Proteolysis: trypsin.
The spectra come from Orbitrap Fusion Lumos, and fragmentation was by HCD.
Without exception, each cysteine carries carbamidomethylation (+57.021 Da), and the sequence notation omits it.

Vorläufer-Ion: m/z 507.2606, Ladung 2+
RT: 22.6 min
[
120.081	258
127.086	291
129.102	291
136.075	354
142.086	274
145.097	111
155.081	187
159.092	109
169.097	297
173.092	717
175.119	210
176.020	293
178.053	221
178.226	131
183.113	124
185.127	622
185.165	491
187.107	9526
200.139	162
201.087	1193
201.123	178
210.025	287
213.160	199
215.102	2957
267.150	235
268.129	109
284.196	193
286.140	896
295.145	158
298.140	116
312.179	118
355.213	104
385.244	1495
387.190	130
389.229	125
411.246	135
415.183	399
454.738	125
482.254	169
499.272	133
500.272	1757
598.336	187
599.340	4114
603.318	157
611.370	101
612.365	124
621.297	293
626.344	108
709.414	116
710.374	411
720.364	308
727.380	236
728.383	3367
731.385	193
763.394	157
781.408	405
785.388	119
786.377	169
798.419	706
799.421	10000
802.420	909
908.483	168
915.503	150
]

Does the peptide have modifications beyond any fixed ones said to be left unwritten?
Yes, report a heavy SILAC label on R9.

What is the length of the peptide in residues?
Peptide length = 9 residues.

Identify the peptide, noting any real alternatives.
1. DVAEVDTVR(+10.01) | high

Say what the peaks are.
799.421 → y7
187.107 → a2
599.340 → y5
728.383 → y6
215.102 → b2
500.272 → y4
385.244 → y3
201.087 → int AE
286.140 → b3
173.092 → int AE-28
185.127 → y1
710.374 → y6-18
781.408 → y7-18
415.183 → b4
284.196 → y2
201.123 → int TV
387.190 → a4
183.113 → int TV-18
268.129 → b3-18

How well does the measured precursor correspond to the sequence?
The theoretical value, m/z 507.2605, yields a relative error of +0.2 ppm.